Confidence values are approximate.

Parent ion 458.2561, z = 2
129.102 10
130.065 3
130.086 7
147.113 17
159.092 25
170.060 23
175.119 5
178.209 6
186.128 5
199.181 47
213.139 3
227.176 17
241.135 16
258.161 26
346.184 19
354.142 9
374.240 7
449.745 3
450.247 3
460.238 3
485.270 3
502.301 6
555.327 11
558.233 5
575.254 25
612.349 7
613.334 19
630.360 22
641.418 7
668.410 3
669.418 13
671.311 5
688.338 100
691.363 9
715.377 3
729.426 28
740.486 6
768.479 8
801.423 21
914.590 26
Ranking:
1. WVQQNIK: very strong, 99%
Calculated monoisotopic mass: 914.4974 Da
Error: +0.3 ppm
Matched intensity: 30%
Bonds covered: 5 of 6
Taxon: Trichoplusia ni
Marked peaks: 129.10: y1-H2O, 130.09: y1-NH3, 147.11: y1, 159.09: Imm-W, 258.16: a2, 374.24: y3, 449.75: p-NH3++, 450.25: p-NH3++ 13C, 485.27: y4-NH3, 502.30: y4, 613.33: y5-NH3, 630.36: y5, 729.43: y6

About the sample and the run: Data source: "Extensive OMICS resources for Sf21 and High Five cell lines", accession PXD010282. Species in the dataset: Spodoptera frugiperda and Trichoplusia ni. Conditions of this sample: strain: High Five; material: cells; extract: tryptic peptides, high pH reversed-phase prefractionated; method: MaxQuant Andromeda peak list, HCD FTMS. The digesting enzyme was trypsin. Fragment peaks have been charge-reduced to 1+ wherever their charge could be determined.